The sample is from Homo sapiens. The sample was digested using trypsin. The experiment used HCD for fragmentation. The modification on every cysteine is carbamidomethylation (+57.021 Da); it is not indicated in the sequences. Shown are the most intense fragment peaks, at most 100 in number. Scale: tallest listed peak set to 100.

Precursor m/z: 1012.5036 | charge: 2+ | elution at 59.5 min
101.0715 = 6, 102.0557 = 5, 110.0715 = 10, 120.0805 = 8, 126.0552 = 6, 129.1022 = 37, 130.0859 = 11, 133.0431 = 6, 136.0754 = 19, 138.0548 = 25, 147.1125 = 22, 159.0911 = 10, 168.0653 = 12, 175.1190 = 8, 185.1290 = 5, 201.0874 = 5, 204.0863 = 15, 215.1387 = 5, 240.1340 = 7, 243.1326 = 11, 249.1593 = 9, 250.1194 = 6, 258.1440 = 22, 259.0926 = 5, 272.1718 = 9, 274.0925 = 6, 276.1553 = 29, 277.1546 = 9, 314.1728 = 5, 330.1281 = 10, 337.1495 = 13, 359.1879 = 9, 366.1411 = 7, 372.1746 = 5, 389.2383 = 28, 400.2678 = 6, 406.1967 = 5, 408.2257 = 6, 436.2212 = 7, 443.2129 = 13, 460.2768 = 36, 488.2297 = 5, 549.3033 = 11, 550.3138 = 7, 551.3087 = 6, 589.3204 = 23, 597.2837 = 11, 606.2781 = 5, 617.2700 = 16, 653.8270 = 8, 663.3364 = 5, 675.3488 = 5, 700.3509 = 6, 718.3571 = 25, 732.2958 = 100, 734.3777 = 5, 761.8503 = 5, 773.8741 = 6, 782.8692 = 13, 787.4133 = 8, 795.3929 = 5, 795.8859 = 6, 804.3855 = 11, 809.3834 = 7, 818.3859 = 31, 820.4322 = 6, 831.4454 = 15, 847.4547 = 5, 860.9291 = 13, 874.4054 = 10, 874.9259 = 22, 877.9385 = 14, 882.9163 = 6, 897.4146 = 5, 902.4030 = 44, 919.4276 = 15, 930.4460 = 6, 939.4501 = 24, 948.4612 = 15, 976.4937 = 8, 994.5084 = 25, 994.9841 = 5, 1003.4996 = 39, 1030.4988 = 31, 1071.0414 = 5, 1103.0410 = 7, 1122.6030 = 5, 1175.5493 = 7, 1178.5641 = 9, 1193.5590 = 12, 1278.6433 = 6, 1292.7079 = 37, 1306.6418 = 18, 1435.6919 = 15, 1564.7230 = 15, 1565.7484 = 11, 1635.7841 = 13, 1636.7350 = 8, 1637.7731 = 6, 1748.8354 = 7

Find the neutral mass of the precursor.
2022.993 Da, obtained as 2 × (m/z − 1.00728).

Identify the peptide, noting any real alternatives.
AMREEN(deam)GLKYIEEAIEK
Estimated probability: 99%

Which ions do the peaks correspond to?
- b6, 732.2958
- b8, 902.4030
- precursor-H2O++, 1003.4996
- y1-H2O, 129.1022
- y11, 1292.7079
- y4, 460.2768
- b9, 1030.4988
- b14++, 818.3859
- y2, 276.1553
- y3, 389.2383
- y6, 718.3571
- y8, 994.5084
- b16++, 939.4501
- y5, 589.3204
- b15++, 874.9259
- y1, 147.1125
- y2-H2O, 258.1440
- imm Y, 136.0754
- b11, 1306.6418
- b5, 617.2700
- b12, 1435.6919
- y7, 831.4454
- b13, 1564.7230
- b13++, 782.8692
- internal-IEEA, 443.2129
- b10, 1193.5590
- internal-IE, 243.1326
- b10++, 597.2837
- y1-NH3, 130.0859
- internal-EEA, 330.1281
- a8, 874.4054
- internal-YI, 277.1546
- b3, 359.1879
- internal-YI-CO, 249.1593
- b11++, 653.8270
- y8-H2O, 976.4937
- b14-H2O++, 809.3834
- b10-H2O, 1175.5493
- b15, 1748.8354
- b16-H2O++, 930.4460
- y6-H2O, 700.3509
- a11, 1278.6433
- internal-IE-CO, 215.1387
- internal-YIE, 406.1967
- internal-IEE, 372.1746
- internal-AI, 185.1290
- y9, 1122.6030
- internal-EA, 201.0874
- imm E, 102.0557
- internal-EE, 259.0926
- internal-EAI, 314.1728
- b4, 488.2297